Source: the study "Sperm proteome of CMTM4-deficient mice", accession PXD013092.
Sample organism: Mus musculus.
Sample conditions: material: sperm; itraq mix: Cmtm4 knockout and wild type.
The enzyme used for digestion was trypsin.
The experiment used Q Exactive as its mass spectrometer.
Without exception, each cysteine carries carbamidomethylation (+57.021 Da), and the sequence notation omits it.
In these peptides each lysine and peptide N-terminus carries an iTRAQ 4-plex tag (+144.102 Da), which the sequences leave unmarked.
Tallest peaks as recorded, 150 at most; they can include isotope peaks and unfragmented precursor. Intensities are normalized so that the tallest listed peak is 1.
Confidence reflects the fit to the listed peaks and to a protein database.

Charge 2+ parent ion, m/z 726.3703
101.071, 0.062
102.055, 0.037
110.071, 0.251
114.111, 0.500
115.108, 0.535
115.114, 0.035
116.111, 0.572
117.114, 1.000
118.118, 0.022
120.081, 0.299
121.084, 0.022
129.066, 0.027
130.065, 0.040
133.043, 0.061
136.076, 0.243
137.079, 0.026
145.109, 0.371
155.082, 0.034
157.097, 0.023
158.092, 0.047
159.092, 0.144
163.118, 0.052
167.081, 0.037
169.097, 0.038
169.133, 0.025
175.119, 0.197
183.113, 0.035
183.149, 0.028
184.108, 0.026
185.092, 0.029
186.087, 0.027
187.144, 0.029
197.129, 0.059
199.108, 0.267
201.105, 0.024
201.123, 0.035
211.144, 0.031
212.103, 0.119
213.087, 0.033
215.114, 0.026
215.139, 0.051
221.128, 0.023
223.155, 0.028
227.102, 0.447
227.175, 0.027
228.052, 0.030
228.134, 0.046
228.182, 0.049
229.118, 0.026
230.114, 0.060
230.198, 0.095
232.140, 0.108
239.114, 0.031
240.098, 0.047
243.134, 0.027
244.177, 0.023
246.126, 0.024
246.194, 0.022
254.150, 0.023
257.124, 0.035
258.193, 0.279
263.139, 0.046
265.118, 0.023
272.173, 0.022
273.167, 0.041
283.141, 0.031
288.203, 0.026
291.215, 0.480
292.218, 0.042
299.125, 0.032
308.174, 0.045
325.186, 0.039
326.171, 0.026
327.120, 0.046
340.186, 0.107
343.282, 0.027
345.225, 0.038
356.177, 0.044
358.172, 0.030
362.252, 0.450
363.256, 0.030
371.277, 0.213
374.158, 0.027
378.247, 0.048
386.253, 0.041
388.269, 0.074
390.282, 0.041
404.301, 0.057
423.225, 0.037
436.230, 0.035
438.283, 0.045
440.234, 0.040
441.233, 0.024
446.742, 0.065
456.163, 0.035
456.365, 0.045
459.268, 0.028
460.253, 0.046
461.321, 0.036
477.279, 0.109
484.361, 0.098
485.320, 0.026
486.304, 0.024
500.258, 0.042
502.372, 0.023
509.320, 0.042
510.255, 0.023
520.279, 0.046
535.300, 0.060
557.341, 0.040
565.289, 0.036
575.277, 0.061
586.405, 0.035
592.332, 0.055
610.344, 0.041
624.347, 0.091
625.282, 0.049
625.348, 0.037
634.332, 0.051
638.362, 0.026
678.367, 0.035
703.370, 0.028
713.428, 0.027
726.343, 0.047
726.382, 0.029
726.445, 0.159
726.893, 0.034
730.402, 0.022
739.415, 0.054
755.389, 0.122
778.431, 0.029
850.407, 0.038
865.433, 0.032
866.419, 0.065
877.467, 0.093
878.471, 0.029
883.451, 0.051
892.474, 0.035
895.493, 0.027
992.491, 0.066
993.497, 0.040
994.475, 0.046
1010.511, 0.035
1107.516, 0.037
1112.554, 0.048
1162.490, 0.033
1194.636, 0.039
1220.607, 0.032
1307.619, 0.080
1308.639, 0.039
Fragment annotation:
* 101.071 = imm Q
* 114.111 = reporter ion
* 115.108 = reporter ion
* 115.114 = reporter ion
* 116.111 = reporter ion
* 117.114 = reporter ion
* 118.118 = reporter ion iso1
* 120.081 = imm F
* 121.084 = imm F iso1
* 145.109 = tag ion
* 158.092 = y1-NH3+
* 159.092 = imm W
* 175.119 = y1+
* 215.114 = y2-NH3+
* 232.140 = b1+
* 345.225 = b2+
* 460.253 = b3+
* 575.277 = b4+
* 730.402 = y6+
* 850.407 = b6+
* 877.467 = y7+
* 878.471 = y7+ iso1
* 992.491 = y8+
* 993.497 = y8+ iso1
* 1107.516 = b8+
* 1220.607 = b9+
Putative IDs:
- SLDDFQAWLGR (99%)
Molecular formula: C63[13C]3H98N17[15N]O19
Calculated monoisotopic mass: 1450.7327 Da
Precursor mass error: -4.6 ppm
Explained intensity: 37%
Cleavages seen: 9 of 10
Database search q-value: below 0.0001
From protein: Spectrin beta chain (Sptbn2, Q68FG2)
Organism: Mus musculus